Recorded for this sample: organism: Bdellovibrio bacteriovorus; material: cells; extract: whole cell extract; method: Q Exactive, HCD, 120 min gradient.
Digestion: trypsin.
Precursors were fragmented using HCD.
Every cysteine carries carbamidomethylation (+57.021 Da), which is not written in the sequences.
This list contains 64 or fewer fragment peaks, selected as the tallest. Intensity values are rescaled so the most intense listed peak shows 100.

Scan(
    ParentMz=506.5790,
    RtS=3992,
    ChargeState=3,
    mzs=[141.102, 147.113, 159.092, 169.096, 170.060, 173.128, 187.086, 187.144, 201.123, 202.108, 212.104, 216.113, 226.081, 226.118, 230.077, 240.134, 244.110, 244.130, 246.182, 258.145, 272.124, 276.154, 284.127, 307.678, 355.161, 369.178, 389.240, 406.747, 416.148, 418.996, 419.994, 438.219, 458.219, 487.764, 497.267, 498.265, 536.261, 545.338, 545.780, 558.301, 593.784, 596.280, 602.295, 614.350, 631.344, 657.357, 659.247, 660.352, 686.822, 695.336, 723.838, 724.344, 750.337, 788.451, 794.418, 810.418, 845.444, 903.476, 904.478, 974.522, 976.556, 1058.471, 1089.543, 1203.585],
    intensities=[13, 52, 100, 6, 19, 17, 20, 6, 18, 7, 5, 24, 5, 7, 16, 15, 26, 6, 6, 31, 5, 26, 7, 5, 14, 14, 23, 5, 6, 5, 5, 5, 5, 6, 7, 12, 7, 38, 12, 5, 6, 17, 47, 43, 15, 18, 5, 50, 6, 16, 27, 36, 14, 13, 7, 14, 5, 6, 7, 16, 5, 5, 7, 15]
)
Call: AGWNDADKN[+0.9840]GVLEK
Confidence: near certain
Modified residues: deamidation on N9 | Formula: C65H100N18O24 | Monoisotopic mass: 1516.7158 Da | Precursor error: -0.4 ppm | Intensity explained: 57% | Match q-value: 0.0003 | Protein's organism: Bdellovibrio bacteriovorus
Fragment ions: 147.113 (y(1)); 276.154 (y(2)); 389.240 (y(3)); 660.352 (y(6)); 788.451 (y(7)); 903.476 (y(8)); 974.522 (y(9)); 487.764 (y(9)(2+)); 1089.543 (y(10)); 1203.585 (y(11)); 602.295 (y(11)(2+)); 695.336 (y(12)(2+)); 723.838 (y(13)(2+)); 258.145 (y(2)-H2O); 536.261 (y(10)-H2O(2+)); 593.784 (y(11)-NH3(2+)); 686.822 (y(12)-NH3(2+)); 216.113 (int GW-CO); 230.077 (int ND); 244.110 (int GW); 244.130 (int DK); 272.124 (int N[+0.9840]GV); 159.092 (imm W); 724.344 (y(13)(2+) M+1); 904.478 (y(8) M+1)